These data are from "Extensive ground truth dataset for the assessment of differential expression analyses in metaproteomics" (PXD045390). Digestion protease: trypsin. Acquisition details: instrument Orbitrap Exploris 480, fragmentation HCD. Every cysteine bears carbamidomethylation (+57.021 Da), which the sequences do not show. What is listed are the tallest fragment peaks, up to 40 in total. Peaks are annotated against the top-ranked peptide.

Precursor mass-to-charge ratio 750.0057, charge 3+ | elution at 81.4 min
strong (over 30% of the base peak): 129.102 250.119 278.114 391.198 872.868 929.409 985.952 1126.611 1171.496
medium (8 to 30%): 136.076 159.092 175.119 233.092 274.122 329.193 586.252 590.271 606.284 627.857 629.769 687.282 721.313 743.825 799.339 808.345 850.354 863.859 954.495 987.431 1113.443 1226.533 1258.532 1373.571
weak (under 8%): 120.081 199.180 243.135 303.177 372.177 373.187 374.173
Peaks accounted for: y1 +R = 175.119, y3 +AG = 303.177, y6 +SSE = 606.284, y7 +D = 721.313, y8 +E = 850.354, y11 +PSH = 1171.496, y11²⁺ = 586.252, y12 +S = 1258.532, y12²⁺ = 629.769, y13²⁺ +D = 687.282, y14²⁺ +L = 743.825, y15²⁺ +E = 808.345, y16²⁺ +E = 872.868, y17²⁺ +L = 929.409, y18²⁺ +L = 985.952, b2 +NY = 278.114, b3 +L = 391.198, y15-H2O²⁺ = 799.339, y16-H2O²⁺ = 863.859, b3-H2O = 373.187, b3-NH3 = 374.173, a2 = 250.119, int. LE = 243.135, int. LEE = 372.177, Y immonium = 136.076
Likeliest peptide: NYLLEELDSPSHEDSSEAGR (99%)
Modifications: none | Chemical formula: C93H142N26O39 | Calculated monoisotopic mass: 2246.9927 Da | Cleavages seen: 13 of 19 | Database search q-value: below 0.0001 | Observed mass: 2246.995 Da